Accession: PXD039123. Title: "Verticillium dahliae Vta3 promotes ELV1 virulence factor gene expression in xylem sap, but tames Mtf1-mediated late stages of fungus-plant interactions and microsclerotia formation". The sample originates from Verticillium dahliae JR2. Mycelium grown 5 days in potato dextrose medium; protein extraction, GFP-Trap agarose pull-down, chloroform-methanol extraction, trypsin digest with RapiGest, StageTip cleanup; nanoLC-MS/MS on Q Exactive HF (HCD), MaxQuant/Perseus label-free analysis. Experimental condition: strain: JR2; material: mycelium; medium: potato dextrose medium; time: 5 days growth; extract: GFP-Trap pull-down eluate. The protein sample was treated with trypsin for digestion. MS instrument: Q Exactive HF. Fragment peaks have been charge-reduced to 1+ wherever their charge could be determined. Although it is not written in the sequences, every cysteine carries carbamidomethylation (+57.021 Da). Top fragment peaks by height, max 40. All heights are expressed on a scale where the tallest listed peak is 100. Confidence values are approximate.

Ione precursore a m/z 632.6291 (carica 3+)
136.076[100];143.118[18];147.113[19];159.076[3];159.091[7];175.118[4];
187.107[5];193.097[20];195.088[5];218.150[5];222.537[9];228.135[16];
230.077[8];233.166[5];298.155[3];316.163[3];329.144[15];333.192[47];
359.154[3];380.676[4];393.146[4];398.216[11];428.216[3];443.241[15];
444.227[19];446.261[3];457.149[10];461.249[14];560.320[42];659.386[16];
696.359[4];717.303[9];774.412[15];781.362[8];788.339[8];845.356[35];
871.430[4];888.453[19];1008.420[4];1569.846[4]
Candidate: FIHGM[Oxidation]DAGYNDVVQWK
Match confidence: secure
Modifications: oxidation on M5
Intensity explained: 84%
Backbone bonds with an ion: 11 of 15
Measured neutral mass: 1894.865 Da
Peak assignments: Imm-Y (136.076) | y1 (147.113) | Imm-W (159.091) | int(HG) (195.088) | int(VQ) (228.135) | int(ND) (230.077) | a2 (233.166) | y2-NH3 (316.163) | int(NDV) (329.144) | y2 (333.192) | b6++ (359.154) | b3 (398.216) | int(NDVV) (428.216) | y3-H2O (443.241) | y3-NH3 (444.227) | int(HGM[Oxidation]D) (457.149) | y3 (461.249) | y4 (560.320) | y5 (659.386) | b6 (717.303) | y6 (774.412) | b8-CH4SO (781.362) | b7 (788.339) | b8 (845.356) | y7-NH3 (871.430) | y7 (888.453) | b9 (1008.420)